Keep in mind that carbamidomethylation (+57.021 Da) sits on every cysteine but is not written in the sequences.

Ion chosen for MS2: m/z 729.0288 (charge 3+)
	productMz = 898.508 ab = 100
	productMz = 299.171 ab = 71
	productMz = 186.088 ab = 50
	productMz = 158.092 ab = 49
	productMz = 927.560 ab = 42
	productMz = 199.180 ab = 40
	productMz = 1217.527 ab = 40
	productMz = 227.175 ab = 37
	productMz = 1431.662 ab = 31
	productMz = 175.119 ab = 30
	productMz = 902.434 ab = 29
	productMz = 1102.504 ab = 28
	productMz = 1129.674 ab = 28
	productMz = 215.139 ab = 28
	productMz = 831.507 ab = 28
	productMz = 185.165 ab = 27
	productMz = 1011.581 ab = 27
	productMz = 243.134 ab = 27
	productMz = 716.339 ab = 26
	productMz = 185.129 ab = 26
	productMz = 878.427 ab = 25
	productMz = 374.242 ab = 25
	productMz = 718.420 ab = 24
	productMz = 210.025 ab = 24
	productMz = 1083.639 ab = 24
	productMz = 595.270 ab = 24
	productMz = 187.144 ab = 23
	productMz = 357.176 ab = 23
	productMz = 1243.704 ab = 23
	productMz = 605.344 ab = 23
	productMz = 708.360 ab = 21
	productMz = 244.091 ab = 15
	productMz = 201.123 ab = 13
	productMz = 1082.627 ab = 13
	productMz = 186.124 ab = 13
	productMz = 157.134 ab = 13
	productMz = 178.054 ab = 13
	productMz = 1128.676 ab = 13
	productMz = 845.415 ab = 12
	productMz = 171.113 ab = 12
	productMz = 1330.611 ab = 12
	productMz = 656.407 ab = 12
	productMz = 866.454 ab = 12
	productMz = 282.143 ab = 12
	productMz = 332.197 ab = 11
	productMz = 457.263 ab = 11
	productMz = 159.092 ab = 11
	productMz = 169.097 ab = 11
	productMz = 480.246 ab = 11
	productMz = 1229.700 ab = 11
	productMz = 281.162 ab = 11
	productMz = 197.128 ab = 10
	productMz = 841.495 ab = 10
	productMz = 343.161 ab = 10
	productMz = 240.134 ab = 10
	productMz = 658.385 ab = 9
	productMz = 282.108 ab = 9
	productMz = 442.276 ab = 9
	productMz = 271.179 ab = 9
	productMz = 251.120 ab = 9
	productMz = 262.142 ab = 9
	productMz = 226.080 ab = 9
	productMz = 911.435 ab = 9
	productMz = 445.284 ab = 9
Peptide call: NALLENVTLDAEGHIDFADK [very strong]
PTMs: none
Precursor mass error: -2.4 ppm
Intensity explained: 36%
Bond coverage: 12 of 19
Explained peaks:
158.09,a2
186.09,b2
262.14,y2
271.18,a3
281.16,b3-H2O
282.14,b3-NH3
299.17,b3
343.16,int(ENV)
357.18,int(LEN)
480.25,y4
595.27,y5
708.36,y6
716.34,y13++
845.42,y7
878.43,y16-H2O++
902.43,y8
1102.50,y10
1217.53,y11
1330.61,y12
1431.66,y13

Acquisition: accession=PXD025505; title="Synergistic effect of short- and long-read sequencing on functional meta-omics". The study compares short-read, long-read and hybrid metagenomic assemblies for gene and protein prediction. For one human fecal sample from a healthy volunteer, metatranscriptomic and metaproteomic data were used to check the metagenome-based protein predictions. The single metaproteomic run is searched against the predicted protein databases. Experimental condition: organism: human gut metagenome; material: feces; clinical group: healthy; extract: protein fraction from sequential DNA/RNA/protein extraction, in-gel tryptic digest. Proteins were digested with trypsin. Spectra from Q Exactive HF.